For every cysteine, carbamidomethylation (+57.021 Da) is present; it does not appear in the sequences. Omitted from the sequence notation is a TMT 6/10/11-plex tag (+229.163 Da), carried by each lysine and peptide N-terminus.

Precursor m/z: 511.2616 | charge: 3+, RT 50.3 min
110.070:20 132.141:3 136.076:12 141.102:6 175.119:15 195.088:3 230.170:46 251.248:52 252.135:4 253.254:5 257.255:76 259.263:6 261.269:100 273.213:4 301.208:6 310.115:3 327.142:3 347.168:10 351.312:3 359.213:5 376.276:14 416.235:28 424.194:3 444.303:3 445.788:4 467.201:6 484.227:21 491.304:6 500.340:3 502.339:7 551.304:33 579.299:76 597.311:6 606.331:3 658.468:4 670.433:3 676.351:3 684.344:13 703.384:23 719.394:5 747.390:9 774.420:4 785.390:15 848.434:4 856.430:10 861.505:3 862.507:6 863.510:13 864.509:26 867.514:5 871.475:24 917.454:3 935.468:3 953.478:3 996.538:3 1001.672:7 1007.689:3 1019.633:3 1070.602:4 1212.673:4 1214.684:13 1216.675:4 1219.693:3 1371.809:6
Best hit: EGYPATSIHGDR
ID confidence: very strong, 99%
Next best: none found
Mods: only the fixed ones; Elemental formula: C63[13C]4H103N18[15N]O22; Calculated mass: 1530.7630 Da; Precursor error: +0.0 ppm; Intensity explained: 42%; Bonds covered: 10 of 11; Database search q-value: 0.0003; Neutral mass: 1530.763 Da
Identified fragments:
- 110.07: immonium H
- 136.08: immonium Y
- 175.12: y1
- 230.17: cleaved tag
- 310.12: internal-HGD
- 347.17: y3
- 359.21: b1
- 416.24: b2
- 467.20: y4-NH3
- 484.23: y4
- 551.30: a3
- 579.30: b3
- 597.31: y5
- 676.35: b4
- 684.34: y6
- 719.39: a5
- 747.39: b5
- 785.39: y7
- 848.43: b6
- 856.43: y8
- 917.45: b7-H2O
- 935.47: b7
- 953.48: y9
Likely also present: AKPAPDDK [z=3] - y1 376.28, y2 491.30, y3 606.33, b2 658.47, y4 703.38, y5 774.42, y6 871.48

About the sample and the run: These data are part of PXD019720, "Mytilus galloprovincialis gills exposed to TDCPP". The biological source of the sample is Mytilus galloprovincialis. Sample details: run type: fraction series; material: gills; mixed conditions: control, solvent control (acetone) and TDCPP 10 µg/L at 7 and 28 days; extract: high pH reversed-phase peptide fraction; fraction: fraction 4. Peptides were generated by digestion with trypsin. Recorded on LTQ Orbitrap Elite.